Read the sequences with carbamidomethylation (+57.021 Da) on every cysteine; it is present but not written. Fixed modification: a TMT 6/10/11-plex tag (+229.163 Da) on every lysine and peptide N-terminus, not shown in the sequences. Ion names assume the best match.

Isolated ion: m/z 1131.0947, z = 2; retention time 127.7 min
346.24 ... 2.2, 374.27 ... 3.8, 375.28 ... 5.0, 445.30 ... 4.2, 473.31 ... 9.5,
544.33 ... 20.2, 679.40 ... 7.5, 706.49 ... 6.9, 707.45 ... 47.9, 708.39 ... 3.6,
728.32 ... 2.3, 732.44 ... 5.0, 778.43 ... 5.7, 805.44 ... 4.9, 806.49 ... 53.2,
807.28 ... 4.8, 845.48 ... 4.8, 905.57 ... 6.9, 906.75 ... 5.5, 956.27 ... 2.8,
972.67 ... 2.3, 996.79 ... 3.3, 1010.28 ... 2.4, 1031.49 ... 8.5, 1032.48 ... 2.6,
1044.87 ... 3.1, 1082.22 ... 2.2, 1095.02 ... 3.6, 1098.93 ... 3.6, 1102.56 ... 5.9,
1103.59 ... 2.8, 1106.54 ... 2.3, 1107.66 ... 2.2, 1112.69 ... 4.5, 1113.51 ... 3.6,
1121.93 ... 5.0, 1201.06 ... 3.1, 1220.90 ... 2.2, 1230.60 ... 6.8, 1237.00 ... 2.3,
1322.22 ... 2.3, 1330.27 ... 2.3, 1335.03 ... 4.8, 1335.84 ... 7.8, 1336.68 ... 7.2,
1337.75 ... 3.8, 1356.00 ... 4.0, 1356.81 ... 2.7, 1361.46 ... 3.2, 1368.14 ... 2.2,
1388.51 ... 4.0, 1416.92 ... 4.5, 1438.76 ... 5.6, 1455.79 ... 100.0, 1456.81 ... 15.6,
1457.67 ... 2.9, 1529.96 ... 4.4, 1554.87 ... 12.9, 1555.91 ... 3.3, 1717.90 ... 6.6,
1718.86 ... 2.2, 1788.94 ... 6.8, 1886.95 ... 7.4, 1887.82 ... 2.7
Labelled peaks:
  1455.79 y12
  806.49 b6
  707.45 b5
  544.33 b4
  1456.81 y12 isotope
  1554.87 y13
  473.31 b3
  1031.49 y8
  679.40 a5
  1886.95 b15
  1788.94 y15
  1717.90 y14
  1102.56 y9
  1438.76 y12-17
  375.28 y3
  732.44 y6
  845.48 y7
  1529.96 b12
  445.30 a3
  374.27 b2
  708.39 b5 isotope
  1555.91 y13 isotope
  1103.59 y9 isotope
  1887.82 b15 isotope
  1032.48 y8 isotope
  1718.86 y14 isotope
  346.24 a2
What it could be:
1. GSVAYVPQQAWIQNDSLR | 99%
Theoretical neutral mass: 2260.1803 Da; Share of listed intensity explained: 71%; Bonds covered: 10 of 17; Protein: Multidrug resistance-associated protein 1 (ABCC1, P33527); Position in protein: 706-723; Species: Homo sapiens; Precursor neutral mass: 2260.175 Da; Stretches of unproven order: G1-S2, P7-Q9, Q13-D15, S16-R18

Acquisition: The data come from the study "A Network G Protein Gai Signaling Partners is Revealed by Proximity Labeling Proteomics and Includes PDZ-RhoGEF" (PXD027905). The sample was prepared from Homo sapiens. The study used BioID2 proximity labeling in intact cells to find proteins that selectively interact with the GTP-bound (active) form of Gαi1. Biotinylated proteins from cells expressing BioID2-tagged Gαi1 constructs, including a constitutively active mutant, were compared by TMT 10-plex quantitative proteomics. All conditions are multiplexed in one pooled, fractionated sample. Proteolytic enzyme: trypsin. The measurements used Orbitrap Fusion as the mass spectrometer and CID for fragmentation. Fragment m/z values are accurate only to about 0.5.